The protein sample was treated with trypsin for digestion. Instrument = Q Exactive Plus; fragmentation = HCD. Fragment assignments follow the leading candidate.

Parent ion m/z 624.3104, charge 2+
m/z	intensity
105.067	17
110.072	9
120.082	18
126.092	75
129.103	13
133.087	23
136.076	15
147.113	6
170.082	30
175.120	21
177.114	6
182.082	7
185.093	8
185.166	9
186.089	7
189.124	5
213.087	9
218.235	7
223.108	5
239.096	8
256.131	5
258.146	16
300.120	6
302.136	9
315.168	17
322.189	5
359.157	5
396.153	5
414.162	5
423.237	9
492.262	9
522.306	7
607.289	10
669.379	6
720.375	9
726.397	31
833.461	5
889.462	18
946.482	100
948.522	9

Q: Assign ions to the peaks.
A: immonium F 120.08, immonium Y 136.08, y1 175.12, b2 302.14, y2 322.19, b3 359.16, y3 423.24, y4 522.31, y5 669.38, y6 726.40, y7 889.46, y8 946.48

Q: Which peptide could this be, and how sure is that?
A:
* SK(+86.00)GYGFVTFR: 0.99

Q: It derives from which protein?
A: UBP1-associated protein 2C (UBA2C_1, A0A3L6DMC9), residues 115 to 124; number of other genes with the same peptide: 24.

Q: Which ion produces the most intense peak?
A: The identity of the m/z 946.482 peak is y8: the last 8 residues (GYGFVTFR), charge 1+.

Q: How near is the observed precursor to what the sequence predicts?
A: Theory gives m/z 624.3064; the error is then +6.4 ppm.

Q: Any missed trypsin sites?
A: Count: 0.